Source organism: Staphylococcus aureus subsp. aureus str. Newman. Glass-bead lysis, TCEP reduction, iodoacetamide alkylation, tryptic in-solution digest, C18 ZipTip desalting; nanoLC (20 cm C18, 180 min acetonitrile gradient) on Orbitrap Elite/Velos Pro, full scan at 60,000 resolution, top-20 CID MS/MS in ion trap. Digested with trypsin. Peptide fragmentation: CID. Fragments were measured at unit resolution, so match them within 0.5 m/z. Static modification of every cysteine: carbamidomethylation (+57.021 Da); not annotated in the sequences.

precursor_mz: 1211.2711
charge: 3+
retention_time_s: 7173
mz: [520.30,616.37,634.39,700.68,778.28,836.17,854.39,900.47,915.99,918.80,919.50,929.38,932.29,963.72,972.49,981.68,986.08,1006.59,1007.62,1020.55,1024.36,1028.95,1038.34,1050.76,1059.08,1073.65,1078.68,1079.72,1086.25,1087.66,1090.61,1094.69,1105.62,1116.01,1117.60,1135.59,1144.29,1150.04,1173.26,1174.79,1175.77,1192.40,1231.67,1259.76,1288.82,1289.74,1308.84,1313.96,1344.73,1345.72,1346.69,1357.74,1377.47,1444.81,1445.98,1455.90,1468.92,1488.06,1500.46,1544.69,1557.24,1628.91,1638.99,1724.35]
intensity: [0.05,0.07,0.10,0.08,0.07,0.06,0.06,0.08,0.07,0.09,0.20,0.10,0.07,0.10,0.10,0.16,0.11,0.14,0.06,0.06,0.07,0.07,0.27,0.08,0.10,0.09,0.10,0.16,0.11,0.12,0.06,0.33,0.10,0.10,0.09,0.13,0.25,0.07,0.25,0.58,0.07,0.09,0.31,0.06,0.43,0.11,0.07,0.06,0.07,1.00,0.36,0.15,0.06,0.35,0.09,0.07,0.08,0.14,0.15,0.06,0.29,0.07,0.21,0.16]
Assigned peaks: y4 at 520.30 | y9 at 919.50 | y10 +S at 1006.59 | y12 +PA at 1174.79 | y13 +G at 1231.67 | y14 +G at 1288.82 | y15 +G at 1345.72 | y16 +V at 1444.81 | b18²⁺ at 981.68 | b19²⁺ +L at 1038.34 | b20²⁺ +I at 1094.69 | b21²⁺ +V at 1144.29 | b26²⁺ at 1313.96 | b31²⁺ at 1500.46 | b32²⁺ +I at 1557.24 | b35²⁺ +YTA at 1724.35 | b11-H2O at 1090.61 | b18-H2O²⁺ at 972.49 | b19-H2O²⁺ at 1028.95 | b30-H2O²⁺ at 1455.90 | y10+i at 1007.62 | y12+i at 1175.77 | y14+i at 1289.74 | y15+i at 1346.69 | y16+i at 1445.98
Peptide: LGSTADASEFENK(+8.01)EPYDVLIVGGGPASGSAAIYTAR(+10.01), 90%
Modifications: a heavy SILAC label on K13 and a heavy SILAC label on R36
Molecular formula: C146[13C]12H245N35[15N]6O56
Mass error: +2.9 ppm
Explained intensity: 60%
Protein's organism: Staphylococcus aureus
Stretches of unproven order: L1-V18, P25-A26, G28-A31, Y33-A35